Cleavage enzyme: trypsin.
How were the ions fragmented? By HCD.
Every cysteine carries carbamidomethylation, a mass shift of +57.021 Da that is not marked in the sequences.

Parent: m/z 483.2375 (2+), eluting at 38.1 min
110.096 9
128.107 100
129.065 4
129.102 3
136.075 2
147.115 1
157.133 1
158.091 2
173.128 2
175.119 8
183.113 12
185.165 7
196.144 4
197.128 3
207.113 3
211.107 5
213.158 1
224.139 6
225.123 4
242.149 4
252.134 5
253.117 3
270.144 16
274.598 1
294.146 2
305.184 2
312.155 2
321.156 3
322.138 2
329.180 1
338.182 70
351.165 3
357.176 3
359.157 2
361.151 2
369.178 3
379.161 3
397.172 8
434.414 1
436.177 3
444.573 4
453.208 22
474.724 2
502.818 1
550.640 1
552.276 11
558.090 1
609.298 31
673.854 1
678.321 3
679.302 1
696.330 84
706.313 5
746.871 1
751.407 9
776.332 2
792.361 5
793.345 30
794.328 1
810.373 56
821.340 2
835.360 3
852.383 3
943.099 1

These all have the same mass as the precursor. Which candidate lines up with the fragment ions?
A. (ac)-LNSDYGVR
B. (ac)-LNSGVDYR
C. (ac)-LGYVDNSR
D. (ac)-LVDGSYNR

Choose B, (ac)-LNSGVDYR. Matched b and y ions by option: 6 for A, 9 for B, 2 for C and 2 for D.

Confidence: high
Marked peaks: a1 at 128.107 | y6 at 696.330 | y2 at 338.182 | y7 at 810.373 | y5 at 609.298 | y7-NH3 at 793.345 | y3 at 453.208 | b2 at 270.144 | y4 at 552.276 | b4-NH3 at 397.172 | y1 at 175.119 | y7-H2O at 792.361 | b2-H2O at 252.134 | a2 at 242.149 | b2-NH3 at 253.117 | y2-NH3 at 321.156 | y6-H2O at 678.321 | y3-NH3 at 436.177 | b3 at 357.176 | parent-NH3++ at 474.724 | internal-SGVD at 359.157 | immonium Y at 136.075 | y1-NH3 at 158.091 | y6-NH3 at 679.302 | a3 at 329.180